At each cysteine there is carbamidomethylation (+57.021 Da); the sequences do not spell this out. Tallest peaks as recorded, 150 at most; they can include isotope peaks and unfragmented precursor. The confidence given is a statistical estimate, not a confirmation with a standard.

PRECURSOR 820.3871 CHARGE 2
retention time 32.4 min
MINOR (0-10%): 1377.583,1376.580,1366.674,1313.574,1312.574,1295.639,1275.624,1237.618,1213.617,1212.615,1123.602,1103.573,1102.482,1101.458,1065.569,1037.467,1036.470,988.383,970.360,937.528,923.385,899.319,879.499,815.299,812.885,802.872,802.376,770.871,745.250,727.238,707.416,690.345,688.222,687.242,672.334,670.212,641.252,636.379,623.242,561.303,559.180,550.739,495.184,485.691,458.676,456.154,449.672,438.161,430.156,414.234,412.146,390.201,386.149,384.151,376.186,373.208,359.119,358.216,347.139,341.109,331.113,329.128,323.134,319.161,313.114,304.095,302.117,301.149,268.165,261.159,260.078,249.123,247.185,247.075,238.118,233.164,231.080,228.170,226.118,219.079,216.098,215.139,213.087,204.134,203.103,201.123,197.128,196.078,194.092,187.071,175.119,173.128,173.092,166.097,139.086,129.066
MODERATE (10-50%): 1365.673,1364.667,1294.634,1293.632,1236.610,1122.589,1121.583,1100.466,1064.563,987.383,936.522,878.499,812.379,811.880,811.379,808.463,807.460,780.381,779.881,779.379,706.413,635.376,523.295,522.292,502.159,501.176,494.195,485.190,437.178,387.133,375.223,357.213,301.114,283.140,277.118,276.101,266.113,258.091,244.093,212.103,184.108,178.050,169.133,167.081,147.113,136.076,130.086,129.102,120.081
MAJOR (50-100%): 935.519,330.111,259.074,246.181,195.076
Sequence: QM[Oxidation]AGDGEGATALFEVK
Probability: 0.99
Also possible: none found
Chemical formula: C69H110N18O26S | Mass error: +2.3 ppm | Cleavages seen: 14 of 15 | Source protein: Arginine biosynthesis bifunctional protein ArgJ (argJ, C7GEI1) | Position in protein: 288-303 | Neutral mass: 1638.760 Da | Order not shown by the fragments: Q1-M2
Matched peaks: 120.081 (F immonium), 129.066 (int(AG)), 129.102 (y1-H2O), 130.086 (y1-NH3), 147.113 (y1), 173.092 (int(AT)), 187.071 (int(GE)), 212.103 (b2-CH4SO), 219.079 (int(M[Oxidation]A)), 228.170 (y2-H2O), 233.164 (int(LF-CO)), 244.093 (int(AGD)), 246.181 (y2), 247.185 (y2 isotope), 249.123 (int(FE-CO)), 258.091 (b2-H2O), 259.074 (b2-NH3), 260.078 (b2-NH3 isotope), 261.159 (int(LF)), 276.101 (b2), 277.118 (int(FE)), 283.140 (b3-CH4SO), 301.114 (int(AGDG)), 301.149 (int(GATA)), 302.117 (int(AGDG) isotope), 329.128 (b3-H2O), 330.111 (b3-NH3), 331.113 (b3-NH3 isotope), 347.139 (b3), 357.213 (y3-H2O), 358.216 (y3-H2O isotope), 359.119 (int(GDGE)), 375.223 (y3), 376.186 (int(FEV)), 386.149 (b4-H2O), 387.133 (b4-NH3), 390.201 (int(LFE)), 501.176 (b5-H2O), 502.159 (b5-NH3), 522.292 (y4), 523.295 (y4 isotope), 559.180 (b6-NH3), 635.376 (y5), 636.379 (y5 isotope), 641.252 (b7-CH4SO), 687.242 (b7-H2O), 688.222 (b7-NH3), 706.413 (y6), 707.416 (y6 isotope), 745.250 (b8-NH3), 807.460 (y7), 808.463 (y7 isotope), 811.379 (precursor-H2O^2), 811.880 (precursor-H2O^2 isotope), 812.379 (precursor-H2O^2 2nd isotope), 812.885 (precursor-H2O^2 3rd isotope), 815.299 (b9-H2O), 878.499 (y8), 879.499 (y8 isotope), 935.519 (y9), 936.522 (y9 isotope), 937.528 (y9 2nd isotope), 987.383 (b11-H2O), 988.383 (b11-H2O isotope), 1064.563 (y10), 1065.569 (y10 isotope), 1100.466 (b12-H2O), 1103.573 (y11-H2O), 1121.583 (y11), 1122.589 (y11 isotope), 1123.602 (y11 2nd isotope), 1236.610 (y12), 1237.618 (y12 isotope), 1275.624 (y13-H2O), 1293.632 (y13), 1294.634 (y13 isotope), 1295.639 (y13 2nd isotope), 1364.667 (y14), 1365.673 (y14 isotope), 1366.674 (y14 2nd isotope), 1376.580 (b14-H2O), 1377.583 (b14-H2O isotope)

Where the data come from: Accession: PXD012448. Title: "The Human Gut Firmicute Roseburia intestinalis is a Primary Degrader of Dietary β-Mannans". The sample under study is from Roseburia intestinalis L1-82. The sample: strain: L1-82; genome: PRJNA30005; medium: YCFA with 0.5% glucose; time: mid-exponential phase. The digestion used trypsin. Instrument: Q Exactive, HCD.